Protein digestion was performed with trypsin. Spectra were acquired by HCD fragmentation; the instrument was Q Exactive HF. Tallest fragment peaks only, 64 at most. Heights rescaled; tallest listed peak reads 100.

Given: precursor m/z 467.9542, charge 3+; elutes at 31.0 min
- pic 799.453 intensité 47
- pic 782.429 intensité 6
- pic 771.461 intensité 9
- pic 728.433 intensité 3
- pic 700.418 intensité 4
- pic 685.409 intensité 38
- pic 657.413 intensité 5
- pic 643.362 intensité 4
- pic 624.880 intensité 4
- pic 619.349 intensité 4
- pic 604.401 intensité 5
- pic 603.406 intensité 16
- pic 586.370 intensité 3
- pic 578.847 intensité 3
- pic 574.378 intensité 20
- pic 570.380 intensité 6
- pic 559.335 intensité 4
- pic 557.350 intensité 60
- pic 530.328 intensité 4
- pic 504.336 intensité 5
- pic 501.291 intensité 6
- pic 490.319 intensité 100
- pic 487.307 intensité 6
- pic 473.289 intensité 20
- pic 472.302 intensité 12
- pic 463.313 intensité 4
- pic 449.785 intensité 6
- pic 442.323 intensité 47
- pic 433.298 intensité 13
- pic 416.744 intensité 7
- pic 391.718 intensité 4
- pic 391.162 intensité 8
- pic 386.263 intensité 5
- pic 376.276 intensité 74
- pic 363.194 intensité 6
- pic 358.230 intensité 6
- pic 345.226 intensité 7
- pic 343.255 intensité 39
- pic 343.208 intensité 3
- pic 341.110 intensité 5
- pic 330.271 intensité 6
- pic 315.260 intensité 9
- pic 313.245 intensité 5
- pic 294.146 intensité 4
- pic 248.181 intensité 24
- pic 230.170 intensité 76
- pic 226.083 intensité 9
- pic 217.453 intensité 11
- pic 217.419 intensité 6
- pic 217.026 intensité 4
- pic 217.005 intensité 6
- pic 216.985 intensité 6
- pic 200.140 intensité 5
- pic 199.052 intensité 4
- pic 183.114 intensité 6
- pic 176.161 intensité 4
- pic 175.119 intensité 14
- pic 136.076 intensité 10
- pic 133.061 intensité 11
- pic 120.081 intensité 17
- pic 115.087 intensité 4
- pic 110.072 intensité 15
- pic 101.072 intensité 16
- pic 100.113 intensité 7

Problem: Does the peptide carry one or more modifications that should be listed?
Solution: Yes. Reportable: a TMT 6/10/11-plex tag on the N-terminus and a TMT 6/10/11-plex tag on K8.

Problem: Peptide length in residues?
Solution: The peptide has 8 residues.

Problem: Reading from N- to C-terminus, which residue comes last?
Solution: Lysine (K)

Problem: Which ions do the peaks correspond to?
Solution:
m/z 101.072: imm. Q
m/z 230.170: cleaved tag
m/z 315.260: a1
m/z 343.255: b1
m/z 376.276: y1
m/z 442.323: b2
m/z 473.289: y2-17
m/z 490.319: y2
m/z 557.350: b3
m/z 603.406: y3
m/z 657.413: a4
m/z 685.409: b4
m/z 700.418: y4-17
m/z 771.461: a5
m/z 782.429: b5-17
m/z 799.453: b5

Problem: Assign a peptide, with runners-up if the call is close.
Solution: (tmt)-LVDQNLNK(tmt)
Reliability: 0.99

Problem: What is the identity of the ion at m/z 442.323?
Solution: m/z 442.323 represents b2, namely the first 2 residues (LV), charge 1+.

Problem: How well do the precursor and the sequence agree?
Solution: Error +1.0 ppm vs. calculated m/z 467.9537.

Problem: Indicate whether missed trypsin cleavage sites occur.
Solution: No.